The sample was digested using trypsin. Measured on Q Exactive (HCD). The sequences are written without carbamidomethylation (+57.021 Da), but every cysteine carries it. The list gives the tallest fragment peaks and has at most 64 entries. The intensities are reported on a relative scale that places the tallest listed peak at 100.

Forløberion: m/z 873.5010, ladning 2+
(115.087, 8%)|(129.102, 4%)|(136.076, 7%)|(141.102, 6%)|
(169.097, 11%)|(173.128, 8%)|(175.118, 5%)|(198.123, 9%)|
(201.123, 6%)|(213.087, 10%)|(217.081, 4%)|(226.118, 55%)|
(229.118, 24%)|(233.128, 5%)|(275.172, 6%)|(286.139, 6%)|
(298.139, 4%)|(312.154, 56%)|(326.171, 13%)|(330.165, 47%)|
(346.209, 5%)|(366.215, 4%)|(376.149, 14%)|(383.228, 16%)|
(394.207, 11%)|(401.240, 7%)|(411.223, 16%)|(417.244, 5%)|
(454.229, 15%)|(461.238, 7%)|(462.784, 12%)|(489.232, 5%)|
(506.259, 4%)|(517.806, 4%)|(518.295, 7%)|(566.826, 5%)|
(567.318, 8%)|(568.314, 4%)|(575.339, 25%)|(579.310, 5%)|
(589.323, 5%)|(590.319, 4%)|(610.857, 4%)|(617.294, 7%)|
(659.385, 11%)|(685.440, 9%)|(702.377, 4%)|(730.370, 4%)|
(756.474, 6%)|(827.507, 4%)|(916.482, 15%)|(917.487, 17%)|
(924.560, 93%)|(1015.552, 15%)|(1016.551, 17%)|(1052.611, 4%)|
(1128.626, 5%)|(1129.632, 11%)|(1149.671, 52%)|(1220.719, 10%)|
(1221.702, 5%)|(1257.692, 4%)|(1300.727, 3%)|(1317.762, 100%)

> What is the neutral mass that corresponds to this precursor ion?
1744.987 Da, from (m/z − 1.00728) × 2.

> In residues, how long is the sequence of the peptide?
It contains 17 residues.

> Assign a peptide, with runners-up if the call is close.
LDTVPAPQPAAGQLVLR
Assignment confidence: 98%
Alternatives: none

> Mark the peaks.
- int. PA-28, 141.102
- int. PA, 169.097
- y1, 175.118
- int. PQ-28, 198.123
- a2, 201.123
- int. DT, 217.081
- int. PQ, 226.118
- b2, 229.118
- b3-18, 312.154
- b3, 330.165
- int. PAPQ, 394.207
- b4-18, 411.223
- y9^2+, 462.784
- y10-17^2+, 518.295
- y11-17^2+, 566.826
- y11^2+, 575.339
- b6-18, 579.310
- y12^2+, 610.857
- y13^2+, 659.385
- y6, 685.440
- y7, 756.474
- y8, 827.507
- y9, 924.560
- y10, 1052.611
- y11, 1149.671
- y13-17, 1300.727
- y13, 1317.762

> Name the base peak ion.
At m/z 1317.762 the ion is y13, which denotes the last 13 residues (PAPQPAAGQLVLR), charge 1+.

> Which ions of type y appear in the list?
y1, y6, y7, y8, y9, y10, y11, y12 and y13.